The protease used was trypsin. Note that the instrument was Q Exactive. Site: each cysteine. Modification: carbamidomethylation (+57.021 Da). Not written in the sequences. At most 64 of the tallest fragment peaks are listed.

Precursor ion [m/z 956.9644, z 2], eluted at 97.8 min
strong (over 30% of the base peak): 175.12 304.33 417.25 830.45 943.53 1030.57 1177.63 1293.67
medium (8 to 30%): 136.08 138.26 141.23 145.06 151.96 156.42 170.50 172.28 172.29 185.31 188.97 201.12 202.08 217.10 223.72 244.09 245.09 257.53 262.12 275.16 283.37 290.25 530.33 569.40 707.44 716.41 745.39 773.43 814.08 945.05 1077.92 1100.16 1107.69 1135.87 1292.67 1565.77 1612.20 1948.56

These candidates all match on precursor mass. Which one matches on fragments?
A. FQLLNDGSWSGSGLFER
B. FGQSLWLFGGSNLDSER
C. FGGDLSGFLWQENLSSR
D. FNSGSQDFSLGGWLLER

The peptide is FNSGSQDFSLGGWLLER (D).

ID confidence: 99%
Peaks accounted for: 830.45 y7; 1030.57 y9; 175.12 y1; 1177.63 y10; 943.53 y8; 417.25 y3; 262.12 b2; 530.33 y4; 1292.67 y11; 773.43 y6; 202.08 int(NS); 244.09 int(QD); 716.41 y5; 245.09 b2-NH3; 201.12 int(SL); 145.06 int(SG)